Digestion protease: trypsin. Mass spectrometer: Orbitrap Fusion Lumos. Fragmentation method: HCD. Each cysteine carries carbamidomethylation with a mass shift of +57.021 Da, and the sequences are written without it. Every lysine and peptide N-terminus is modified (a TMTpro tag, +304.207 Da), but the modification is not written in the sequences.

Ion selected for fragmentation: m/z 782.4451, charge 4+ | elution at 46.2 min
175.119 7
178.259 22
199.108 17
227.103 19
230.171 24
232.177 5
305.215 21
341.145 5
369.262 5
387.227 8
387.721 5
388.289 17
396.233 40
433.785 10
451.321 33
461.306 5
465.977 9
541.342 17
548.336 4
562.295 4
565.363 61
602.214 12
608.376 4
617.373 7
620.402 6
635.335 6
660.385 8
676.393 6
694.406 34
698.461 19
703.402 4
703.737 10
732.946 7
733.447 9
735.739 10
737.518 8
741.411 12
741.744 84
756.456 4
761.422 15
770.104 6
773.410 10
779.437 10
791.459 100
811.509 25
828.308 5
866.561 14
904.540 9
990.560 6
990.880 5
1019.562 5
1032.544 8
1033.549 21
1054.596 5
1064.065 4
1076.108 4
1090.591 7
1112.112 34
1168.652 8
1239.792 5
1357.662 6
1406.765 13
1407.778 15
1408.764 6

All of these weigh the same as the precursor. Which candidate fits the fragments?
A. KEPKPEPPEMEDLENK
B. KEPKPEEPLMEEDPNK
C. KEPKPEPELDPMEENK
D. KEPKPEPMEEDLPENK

D - KEPKPEPMEEDLPENK. The b and y ion matches total 12 for A, 10 for B, 11 for C and 23 for D.

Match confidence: 99%
Peak assignments: 199.108 -> int EP-CO, 227.103 -> int EP, 305.215 -> tag ion, 341.145 -> int PEN, 369.262 -> b1^2+, 387.227 -> y4-H2O^2+, 387.721 -> y4-NH3^2+, 396.233 -> y4^2+, 433.785 -> b2^2+, 451.321 -> y1, 465.977 -> b4^3+, 541.342 -> b6^3+, 548.336 -> y2-NH3, 565.363 -> y2, 602.214 -> int PMEED, 617.373 -> b8^3+, 660.385 -> b9^3+, 676.393 -> y3-H2O, 694.406 -> y3, 698.461 -> b4^2+, 703.402 -> b10^3+, 703.737 -> b10^3+ isotope, 737.518 -> b1, 741.744 -> b11^3+, 756.456 -> int EPKP, 779.437 -> b12^3+, 791.459 -> y4, 811.509 -> b6^2+, 866.561 -> b2, 904.540 -> y5, 1019.562 -> y6, 1054.596 -> b10^2+, 1112.112 -> b11^2+, 1168.652 -> b12^2+